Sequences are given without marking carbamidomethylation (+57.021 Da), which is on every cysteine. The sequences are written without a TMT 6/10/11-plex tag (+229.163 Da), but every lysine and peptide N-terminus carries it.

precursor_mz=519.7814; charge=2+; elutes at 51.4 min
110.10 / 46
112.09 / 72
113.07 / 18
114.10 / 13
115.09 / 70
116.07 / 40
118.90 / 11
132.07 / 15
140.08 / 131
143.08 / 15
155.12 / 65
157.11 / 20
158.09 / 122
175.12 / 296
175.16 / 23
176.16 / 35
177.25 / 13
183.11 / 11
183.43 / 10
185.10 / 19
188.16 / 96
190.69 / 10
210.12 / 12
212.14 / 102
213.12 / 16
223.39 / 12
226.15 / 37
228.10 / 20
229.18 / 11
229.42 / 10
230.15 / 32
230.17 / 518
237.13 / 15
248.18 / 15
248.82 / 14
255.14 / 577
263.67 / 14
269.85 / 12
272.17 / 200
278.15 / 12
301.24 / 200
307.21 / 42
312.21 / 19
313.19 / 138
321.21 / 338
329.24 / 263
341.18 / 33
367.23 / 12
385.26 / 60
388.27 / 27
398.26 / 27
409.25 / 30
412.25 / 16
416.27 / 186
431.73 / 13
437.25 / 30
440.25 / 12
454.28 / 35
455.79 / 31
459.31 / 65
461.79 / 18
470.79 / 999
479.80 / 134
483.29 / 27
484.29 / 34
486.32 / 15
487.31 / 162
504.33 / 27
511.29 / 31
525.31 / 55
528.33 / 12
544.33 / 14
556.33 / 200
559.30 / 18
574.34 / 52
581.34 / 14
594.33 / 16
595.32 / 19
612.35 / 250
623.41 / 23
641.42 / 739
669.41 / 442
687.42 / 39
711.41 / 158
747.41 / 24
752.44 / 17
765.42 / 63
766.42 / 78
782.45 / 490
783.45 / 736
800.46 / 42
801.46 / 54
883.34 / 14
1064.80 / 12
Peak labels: 470.79: precursor-H3PO4++, 255.14: y2-NH3, 230.17: cleaved tag, 669.41: b5-H3PO4, 175.12: y1, 329.24: b1, 612.35: y6-H3PO4, 301.24: a1, 272.17: y2, 556.33: b4-H3PO4, 416.27: b2, 487.31: b3, 158.09: y1-NH3, 112.09: imm(R-NH3), 459.31: a3, 385.26: y3, 525.31: y5-H3PO4, 454.28: y4-H3PO4, 398.26: b2-H2O, 388.27: a2, 157.11: y1-H2O
Match: VSAS[+79.9663]LPR - very high
Elemental formula: C39[13C]4H77N11[15N]O15P
From protein: LIM domain only protein 7 (LMO7, Q8WWI1)
Organism: Homo sapiens

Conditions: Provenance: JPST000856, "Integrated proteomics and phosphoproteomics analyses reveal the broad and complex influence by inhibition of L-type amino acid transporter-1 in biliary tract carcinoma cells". The sample originates from Homo sapiens. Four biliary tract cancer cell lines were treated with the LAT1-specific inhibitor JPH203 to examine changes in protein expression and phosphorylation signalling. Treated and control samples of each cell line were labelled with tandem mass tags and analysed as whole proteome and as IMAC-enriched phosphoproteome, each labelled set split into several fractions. The sample: strain: KKU-213; material: biliary tract cancer cells; extract: IMAC phosphopeptide enrichment. enzyme=trypsin. Measured on Q Exactive.